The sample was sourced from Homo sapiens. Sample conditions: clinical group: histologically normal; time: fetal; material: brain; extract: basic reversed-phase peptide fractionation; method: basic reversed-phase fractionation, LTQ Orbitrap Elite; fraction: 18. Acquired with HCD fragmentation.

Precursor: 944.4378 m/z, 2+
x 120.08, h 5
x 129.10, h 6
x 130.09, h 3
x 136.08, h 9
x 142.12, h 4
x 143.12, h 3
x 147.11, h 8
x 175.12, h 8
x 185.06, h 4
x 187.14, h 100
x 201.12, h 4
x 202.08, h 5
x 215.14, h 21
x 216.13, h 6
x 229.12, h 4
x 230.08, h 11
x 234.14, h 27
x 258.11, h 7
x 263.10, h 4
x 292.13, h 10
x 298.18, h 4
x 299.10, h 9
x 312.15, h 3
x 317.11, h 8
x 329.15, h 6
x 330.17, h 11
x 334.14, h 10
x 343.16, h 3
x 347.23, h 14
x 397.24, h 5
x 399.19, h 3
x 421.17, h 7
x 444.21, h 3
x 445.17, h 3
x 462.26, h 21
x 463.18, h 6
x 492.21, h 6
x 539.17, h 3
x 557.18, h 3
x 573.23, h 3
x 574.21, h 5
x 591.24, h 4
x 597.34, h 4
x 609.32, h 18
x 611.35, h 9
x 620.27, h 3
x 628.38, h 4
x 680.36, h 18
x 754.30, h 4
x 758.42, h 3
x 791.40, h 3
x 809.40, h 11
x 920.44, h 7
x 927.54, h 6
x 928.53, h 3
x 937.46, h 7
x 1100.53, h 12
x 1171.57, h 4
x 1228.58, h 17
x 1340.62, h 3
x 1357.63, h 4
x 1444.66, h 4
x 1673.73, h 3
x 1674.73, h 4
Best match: TIDNSQ(deam)GAYQEAFDISK (prob. 99%)
Mods: deamidation on Q6
Molecular formula: C81H122N20O32
Calculated mass: 1886.8534 Da
Backbone bonds with an ion: 15 of 16
From protein: 14-3-3 protein theta (YWHAQ, P27348)
Location: 141-157
Protein's organism: Homo sapiens
Neutral mass: 1886.861 Da
Residues whose order the peaks leave open: T1-I2
Annotation: 187.14 [a2], 234.14 [y2], 215.14 [b2], 462.26 [y4], 609.32 [y5], 680.36 [y6], 1228.58 [y11], 347.23 [y3], 1100.53 [y9], 330.17 [b3], 809.40 [y7], 230.08 [int(DN)], 292.13 [int(YQ)], 334.14 [int(AFD)], 299.10 [int(DNS-H2O)], 136.08 [immonium Y], 147.11 [y1], 317.11 [int(DNS)], 937.46 [y8], 258.11 [int(QE)], 920.44 [y8-NH3], 421.17 [int(YQE)], 129.10 [y1-H2O], 492.21 [int(AYQE)], 216.13 [y2-H2O], 463.18 [int(EAFD)], 329.15 [int(QEA)], 202.08 [int(NS)], 120.08 [immonium F], 229.12 [int(ID)], 1357.63 [y12], 201.12 [int(IS)], 1444.66 [y13], 1674.73 [y15 iso1], 1171.57 [y10], 263.10 [int(FD)], 1673.73 [y15], 312.15 [b3-H2O], 130.09 [y1-NH3], 444.21 [b4], 791.40 [y7-H2O], 343.16 [int(IDN)]